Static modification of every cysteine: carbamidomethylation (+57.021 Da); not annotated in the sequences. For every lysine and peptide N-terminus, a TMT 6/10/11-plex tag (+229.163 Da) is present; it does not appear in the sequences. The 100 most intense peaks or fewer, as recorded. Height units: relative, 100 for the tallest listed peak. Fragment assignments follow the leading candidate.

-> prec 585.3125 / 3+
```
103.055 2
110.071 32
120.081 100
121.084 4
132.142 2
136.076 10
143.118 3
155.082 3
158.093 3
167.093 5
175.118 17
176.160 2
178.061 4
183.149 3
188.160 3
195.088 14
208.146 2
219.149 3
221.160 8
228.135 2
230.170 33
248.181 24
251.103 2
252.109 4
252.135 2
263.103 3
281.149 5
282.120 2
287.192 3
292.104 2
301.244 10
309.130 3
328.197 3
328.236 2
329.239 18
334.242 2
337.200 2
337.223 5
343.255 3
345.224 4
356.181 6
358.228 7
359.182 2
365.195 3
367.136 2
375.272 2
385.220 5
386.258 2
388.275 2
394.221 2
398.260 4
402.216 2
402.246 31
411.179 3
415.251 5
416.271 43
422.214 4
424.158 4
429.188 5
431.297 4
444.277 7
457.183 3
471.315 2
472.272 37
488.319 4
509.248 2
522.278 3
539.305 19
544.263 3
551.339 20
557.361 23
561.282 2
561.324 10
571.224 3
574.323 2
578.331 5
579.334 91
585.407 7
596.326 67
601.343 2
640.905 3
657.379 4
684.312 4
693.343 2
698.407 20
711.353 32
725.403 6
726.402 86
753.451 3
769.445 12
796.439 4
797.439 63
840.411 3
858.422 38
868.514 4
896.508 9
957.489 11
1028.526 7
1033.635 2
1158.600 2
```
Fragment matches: 175.118 (y1), 345.224 (y3), 402.246 (y4), 539.305 (y5), 596.326 (y6), 711.353 (y7), 356.181 (y7²⁺), 858.422 (y8), 957.489 (y9), 1028.526 (y10), 329.239 (b1), 416.271 (b2), 579.334 (b3), 726.402 (b4), 797.439 (b5), 896.508 (b6), 1158.600 (b8), 158.093 (y1-NH3), 328.197 (y3-NH3), 385.220 (y4-NH3), 522.278 (y5-NH3), 693.343 (y7-H2O), 840.411 (y8-H2O), 398.260 (b2-H2O), 561.324 (b3-H2O), 301.244 (a1), 388.275 (a2), 551.339 (a3), 698.407 (a4), 769.445 (a5), 868.514 (a6), 167.093 (int. GH-CO), 195.088 (int. GH), 228.135 (int. GGI), 251.103 (int. SY), 252.109 (int. GHG), 263.103 (int. FD), 309.130 (int. GHGG), 365.195 (int. HGGI), 367.136 (int. DGHG), 457.183 (int. FDGH), 110.071 (immonium H), 120.081 (immonium F), 136.076 (immonium Y), 230.170 (tag ion), 121.084 (immonium F iso1)
Proposed peptide: VSYFAVFDGHGGIR (99%)
Elemental formula: C79[13C]4H121N20[15N]O21; Precursor error: +0.4 ppm; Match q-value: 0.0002; Protein match: Integrin-linked kinase-associated serine/threonine phosphatase 2C (ILKAP, Q9H0C8); Residues: 145-158; Order taken from the database: G12-I13

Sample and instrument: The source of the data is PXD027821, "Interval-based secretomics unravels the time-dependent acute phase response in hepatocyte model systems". Material from Homo sapiens was analysed. The study measures time-resolved protein secretion of the hepatocyte cell lines HepG2 and HepaRG after acute-phase stimulation with IL1b or IL6, using short serum-free collection windows over several days. It also tests ADAM and matrix metalloprotease inhibitors, such as TAPI-0, for their effect on cell surface shedding. Samples were multiplexed with TMT labels. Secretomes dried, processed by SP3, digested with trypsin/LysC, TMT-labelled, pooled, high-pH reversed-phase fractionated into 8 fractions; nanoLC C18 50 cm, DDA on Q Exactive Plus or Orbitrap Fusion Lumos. Digestion of the proteins employed trypsin.